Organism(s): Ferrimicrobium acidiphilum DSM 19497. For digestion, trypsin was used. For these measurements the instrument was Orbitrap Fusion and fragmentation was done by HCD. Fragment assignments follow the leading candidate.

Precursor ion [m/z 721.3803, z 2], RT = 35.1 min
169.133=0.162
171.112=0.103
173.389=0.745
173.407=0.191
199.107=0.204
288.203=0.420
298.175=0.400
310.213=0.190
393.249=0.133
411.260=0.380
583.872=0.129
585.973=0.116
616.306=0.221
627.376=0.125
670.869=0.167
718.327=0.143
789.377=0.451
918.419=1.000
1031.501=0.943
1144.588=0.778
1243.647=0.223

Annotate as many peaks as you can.
- y2 +LR, 288.203
- y6, 718.327
- y7 +A, 789.377
- y8 +E, 918.419
- y9 +I, 1031.501
- y10 +L, 1144.588
- y11 +V, 1243.647
- b2 +TP, 199.107
- b3 +V, 298.175
- b4 +L, 411.260
- b4-H2O, 393.249
- a2, 171.112
- internal PVL, 310.213

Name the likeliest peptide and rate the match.
TPVLIEAQ[+0.9840]EGDLR [highly likely]

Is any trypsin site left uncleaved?
Count: 0.

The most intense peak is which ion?
That peak, m/z 918.419, is y8: the last 8 residues (EAQEGDLR), charge 1+.

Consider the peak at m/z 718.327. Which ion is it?
m/z 718.327 is identified as y6, representing the last 6 residues (QEGDLR), charge 1+.